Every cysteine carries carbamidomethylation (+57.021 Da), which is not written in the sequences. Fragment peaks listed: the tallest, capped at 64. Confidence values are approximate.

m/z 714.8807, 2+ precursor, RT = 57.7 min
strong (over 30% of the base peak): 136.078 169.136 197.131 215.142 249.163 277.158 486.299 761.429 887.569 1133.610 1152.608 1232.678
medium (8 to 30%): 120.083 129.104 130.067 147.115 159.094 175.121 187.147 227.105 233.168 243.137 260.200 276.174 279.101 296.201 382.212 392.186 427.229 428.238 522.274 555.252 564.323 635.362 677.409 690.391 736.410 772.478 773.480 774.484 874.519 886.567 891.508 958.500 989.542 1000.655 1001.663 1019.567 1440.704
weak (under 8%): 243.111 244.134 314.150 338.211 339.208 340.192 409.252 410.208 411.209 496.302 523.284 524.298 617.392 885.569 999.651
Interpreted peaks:
| m/z | ion |
|---|---|
| 147.115 | y1 +K |
| 260.200 | y2 +I |
| 486.299 | y4 +PE |
| 690.391 | y6 +GF |
| 761.429 | y7 +A |
| 874.519 | y8 +I |
| 989.542 | y9 +D |
| 1152.608 | y10 +Y |
| 277.158 | b2 +YI |
| 555.252 | b4 +YD |
| 129.104 | y1-H2O |
| 249.163 | a2 |
| 340.192 | internal-PEI |
| 392.186 | internal-IYD |
| 120.083 | imm. F |
| 136.078 | imm. Y |
Candidate: YIYDIAGFPEIK (90%)
Modified residues: none | Chemical formula: C70H101N13O19 | Theoretical neutral mass: 1427.7337 Da | Mass error: +9.2 ppm | Explained intensity: 41% | Bonds covered: 8 of 11 | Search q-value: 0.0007 | Residues whose order the peaks leave open: Y1-I2, G7-F8, P9-E10

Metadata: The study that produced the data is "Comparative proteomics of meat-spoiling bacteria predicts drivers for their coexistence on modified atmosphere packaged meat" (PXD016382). The sample: material: bacterial cells; medium: meat simulation medium; time: exponential growth phase. Peptides were produced with trypsin as the protease. Fragmentation: HCD; instrument: Q Exactive HF-X.